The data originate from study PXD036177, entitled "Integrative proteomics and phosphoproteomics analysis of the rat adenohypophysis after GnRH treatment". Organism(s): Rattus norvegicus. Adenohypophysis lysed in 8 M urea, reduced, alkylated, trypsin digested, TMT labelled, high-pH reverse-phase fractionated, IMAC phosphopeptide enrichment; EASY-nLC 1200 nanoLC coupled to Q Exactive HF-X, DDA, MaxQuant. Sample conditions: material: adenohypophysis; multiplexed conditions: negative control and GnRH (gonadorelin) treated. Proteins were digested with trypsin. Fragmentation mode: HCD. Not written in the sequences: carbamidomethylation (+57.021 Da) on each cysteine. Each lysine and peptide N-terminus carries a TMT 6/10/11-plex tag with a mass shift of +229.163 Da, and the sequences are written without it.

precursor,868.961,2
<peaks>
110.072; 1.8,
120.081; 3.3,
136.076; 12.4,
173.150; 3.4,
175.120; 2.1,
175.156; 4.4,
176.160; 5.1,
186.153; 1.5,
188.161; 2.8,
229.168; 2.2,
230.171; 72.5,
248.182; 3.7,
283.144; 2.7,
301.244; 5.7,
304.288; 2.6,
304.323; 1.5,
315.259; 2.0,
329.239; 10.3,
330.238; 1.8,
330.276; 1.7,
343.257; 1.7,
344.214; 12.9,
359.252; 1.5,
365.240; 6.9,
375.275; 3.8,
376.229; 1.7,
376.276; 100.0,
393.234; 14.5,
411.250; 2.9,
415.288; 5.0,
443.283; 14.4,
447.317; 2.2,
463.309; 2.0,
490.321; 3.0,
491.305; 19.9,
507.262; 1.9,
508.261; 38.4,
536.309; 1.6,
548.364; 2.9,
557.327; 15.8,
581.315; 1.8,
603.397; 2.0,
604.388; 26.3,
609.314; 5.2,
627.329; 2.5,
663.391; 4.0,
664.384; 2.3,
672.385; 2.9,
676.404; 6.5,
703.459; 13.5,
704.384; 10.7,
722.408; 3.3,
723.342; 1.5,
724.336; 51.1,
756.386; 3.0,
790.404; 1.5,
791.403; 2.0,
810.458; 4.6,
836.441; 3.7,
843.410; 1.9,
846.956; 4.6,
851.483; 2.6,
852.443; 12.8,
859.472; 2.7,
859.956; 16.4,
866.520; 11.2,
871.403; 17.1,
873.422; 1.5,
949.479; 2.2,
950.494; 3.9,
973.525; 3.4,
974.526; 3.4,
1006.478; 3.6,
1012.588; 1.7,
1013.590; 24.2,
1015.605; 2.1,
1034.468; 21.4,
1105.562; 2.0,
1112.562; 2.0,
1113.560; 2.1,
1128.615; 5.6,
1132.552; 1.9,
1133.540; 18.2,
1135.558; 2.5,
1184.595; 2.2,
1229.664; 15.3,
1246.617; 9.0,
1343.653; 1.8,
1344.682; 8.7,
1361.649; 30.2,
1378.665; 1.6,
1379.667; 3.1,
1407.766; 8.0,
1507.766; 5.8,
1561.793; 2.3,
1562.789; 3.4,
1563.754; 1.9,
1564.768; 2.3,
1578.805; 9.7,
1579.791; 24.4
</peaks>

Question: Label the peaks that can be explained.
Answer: 120.081 F immonium | 136.076 Y immonium | 230.171 intact tag | 359.252 y1-NH3 | 365.240 a1 | 376.276 y1 | 393.234 b1 | 491.305 y2 | 508.261 b2 | 581.315 a3 | 604.388 y3 | 609.314 b3 | 703.459 y4 | 724.336 b4 | 843.410 a5 | 859.956 precursor-H2O²⁺ | 866.520 y5 | 871.403 b5 | 1006.478 a6 | 1013.590 y6 | 1034.468 b6 | 1128.615 y7 | 1133.540 b7 | 1229.664 y8 | 1246.617 b8 | 1344.682 y9 | 1361.649 b9

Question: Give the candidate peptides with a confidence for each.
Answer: YDTDFYVLDK (confidence 99%)

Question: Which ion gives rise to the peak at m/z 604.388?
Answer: Peak at m/z 604.388, assigned y3: the last 3 residues (LDK), charge 1+.

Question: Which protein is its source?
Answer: Aspartate--tRNA ligase, cytoplasmic (Dars1, P15178), residues 384 to 393.

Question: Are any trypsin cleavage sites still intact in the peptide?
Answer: No missed sites.

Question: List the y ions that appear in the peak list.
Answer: y1, y2, y3, y4, y5, y6, y7, y8 and y9.